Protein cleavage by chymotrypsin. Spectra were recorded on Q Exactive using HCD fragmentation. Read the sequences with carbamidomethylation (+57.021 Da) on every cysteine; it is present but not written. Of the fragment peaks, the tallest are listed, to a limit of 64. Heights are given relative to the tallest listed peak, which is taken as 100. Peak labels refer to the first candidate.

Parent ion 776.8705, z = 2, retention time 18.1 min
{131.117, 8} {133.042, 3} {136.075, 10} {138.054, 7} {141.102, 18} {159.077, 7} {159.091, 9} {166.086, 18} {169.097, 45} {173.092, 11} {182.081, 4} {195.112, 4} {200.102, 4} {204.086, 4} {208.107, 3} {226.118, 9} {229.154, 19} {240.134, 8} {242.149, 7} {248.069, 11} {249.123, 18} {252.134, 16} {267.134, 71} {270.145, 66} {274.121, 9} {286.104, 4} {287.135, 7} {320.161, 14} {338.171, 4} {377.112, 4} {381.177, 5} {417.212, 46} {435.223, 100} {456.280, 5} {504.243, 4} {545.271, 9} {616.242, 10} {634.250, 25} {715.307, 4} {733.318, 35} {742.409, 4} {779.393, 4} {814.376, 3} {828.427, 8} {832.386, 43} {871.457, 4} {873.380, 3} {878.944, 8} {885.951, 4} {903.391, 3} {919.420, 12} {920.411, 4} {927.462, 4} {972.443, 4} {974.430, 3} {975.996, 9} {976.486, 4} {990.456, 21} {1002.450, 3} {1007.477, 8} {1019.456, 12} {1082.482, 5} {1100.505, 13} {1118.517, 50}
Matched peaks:
mz,ion
435.223,y4
267.134,y2
270.145,internal-PAT
1118.517,b10
417.212,y4-H2O
169.097,internal-PA
832.386,b7
733.318,b6
634.250,b5
990.456,b9
141.102,internal-PA-CO
249.123,y2-H2O
166.086,y1
252.134,internal-PAT-H2O
320.161,y3-H2O
1100.505,b10-H2O
919.420,b8
248.069,b2
173.092,internal-AT
616.242,b5-H2O
545.271,y5-H2O
226.118,internal-QP
287.135,internal-SAQ
159.077,internal-SA
456.280,internal-KEVV
377.112,b3
200.102,internal-AQ
972.443,b9-H2O
338.171,y3
715.307,b6-H2O
814.376,b7-H2O
133.042,C(cam) immonium
Rank 1: SCEKEVVSAQPATF
Posterior probability: 99%
Mods: only the fixed ones | Formula: C66H105N17O24S | Precursor mass error: +1.6 ppm | Intensity explained: 78% | Specificity: one end was not made by the enzyme | Order taken from the database: S1-C2, K4-E5